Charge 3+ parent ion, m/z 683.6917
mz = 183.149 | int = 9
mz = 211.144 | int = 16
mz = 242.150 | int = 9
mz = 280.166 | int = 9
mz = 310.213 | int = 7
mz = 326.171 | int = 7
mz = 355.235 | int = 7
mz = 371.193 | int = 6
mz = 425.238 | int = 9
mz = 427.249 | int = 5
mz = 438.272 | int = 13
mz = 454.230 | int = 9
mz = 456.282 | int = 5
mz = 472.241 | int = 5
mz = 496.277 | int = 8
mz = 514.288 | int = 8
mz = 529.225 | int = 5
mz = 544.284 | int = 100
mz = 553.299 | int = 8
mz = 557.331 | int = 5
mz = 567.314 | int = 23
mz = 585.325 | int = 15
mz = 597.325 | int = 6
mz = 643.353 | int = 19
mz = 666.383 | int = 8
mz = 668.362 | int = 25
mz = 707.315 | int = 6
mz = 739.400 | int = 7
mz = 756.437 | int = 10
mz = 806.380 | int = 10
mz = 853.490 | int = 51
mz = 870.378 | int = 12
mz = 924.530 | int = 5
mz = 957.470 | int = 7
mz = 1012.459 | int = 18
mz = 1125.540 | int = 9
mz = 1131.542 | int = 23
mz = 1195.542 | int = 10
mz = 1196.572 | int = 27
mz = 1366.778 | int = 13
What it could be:
1. AEEQAPKEEIAPLVPSANR	90%
Mods: none
Error: -0.3 ppm
Matched intensity: 56%
Bond coverage: 7 of 18
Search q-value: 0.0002
Protein: Eukaryotic initiation factor 4F subunit p130 (TIF4632, P39936)
Protein positions: 520-538
Taxon: Saccharomyces cerevisiae
Measured neutral mass: 2048.053 Da
Peak annotations: 544.284 -> y5 | 643.353 -> y6 | 756.437 -> y7 | 853.490 -> y8 | 427.249 -> y8^2 | 924.530 -> y9 | 529.225 -> b5 | 1012.459 -> b9 | 1125.540 -> b10 | 1196.572 -> b11 | 183.149 -> int. PL-28 | 211.144 -> int. PL | 310.213 -> int. PLV | 597.325 -> int. PKEEI | 668.362 -> int. PKEEIA

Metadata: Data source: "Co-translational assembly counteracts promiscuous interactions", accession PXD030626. Sample origin: Saccharomyces cerevisiae. Strep-Tactin affinity pull-down eluates reduced (TCEP), alkylated (IAA), S-trap tryptic digestion, OASIS desalting; nano-LC C18 (50 cm) 90 min gradient, data-dependent HCD on Orbitrap Fusion Lumos. Conditions of this sample: material: affinity pull-down eluate. Peptides were generated by digestion with trypsin. Data acquired on Orbitrap Fusion Lumos. Note that fragments of known charge are reported as if singly charged.